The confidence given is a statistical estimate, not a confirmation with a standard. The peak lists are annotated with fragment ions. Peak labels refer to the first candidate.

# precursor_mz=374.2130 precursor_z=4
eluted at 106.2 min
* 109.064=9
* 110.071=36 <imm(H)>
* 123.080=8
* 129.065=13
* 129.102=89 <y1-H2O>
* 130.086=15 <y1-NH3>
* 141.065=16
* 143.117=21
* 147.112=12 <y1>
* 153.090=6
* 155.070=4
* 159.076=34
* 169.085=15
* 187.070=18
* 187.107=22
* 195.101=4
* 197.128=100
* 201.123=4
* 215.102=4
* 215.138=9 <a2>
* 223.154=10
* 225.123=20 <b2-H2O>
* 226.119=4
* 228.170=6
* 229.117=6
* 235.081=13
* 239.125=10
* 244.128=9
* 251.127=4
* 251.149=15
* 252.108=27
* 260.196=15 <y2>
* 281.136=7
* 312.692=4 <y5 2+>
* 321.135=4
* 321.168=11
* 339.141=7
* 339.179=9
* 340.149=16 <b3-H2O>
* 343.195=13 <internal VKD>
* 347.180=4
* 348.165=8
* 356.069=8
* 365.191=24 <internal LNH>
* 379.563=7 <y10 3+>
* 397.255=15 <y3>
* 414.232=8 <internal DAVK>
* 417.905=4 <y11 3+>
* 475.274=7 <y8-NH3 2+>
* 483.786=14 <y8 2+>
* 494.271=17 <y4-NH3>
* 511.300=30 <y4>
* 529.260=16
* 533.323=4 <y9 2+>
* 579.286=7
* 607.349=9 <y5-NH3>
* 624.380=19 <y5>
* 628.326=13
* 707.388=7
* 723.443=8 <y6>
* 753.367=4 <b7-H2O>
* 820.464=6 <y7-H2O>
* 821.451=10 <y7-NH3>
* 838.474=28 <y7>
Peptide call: ELDAVKDVLNHLK (almost certain)
Elemental formula: C66H112N18O21; Organism: Mytilus edulis; Precursor neutral mass: 1492.823 Da; Residues the ladder does not order: E1-L2

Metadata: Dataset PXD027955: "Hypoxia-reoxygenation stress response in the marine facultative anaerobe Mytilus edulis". Derived from Mytilus edulis. The sample was digested using trypsin. Which instrument? Q Exactive.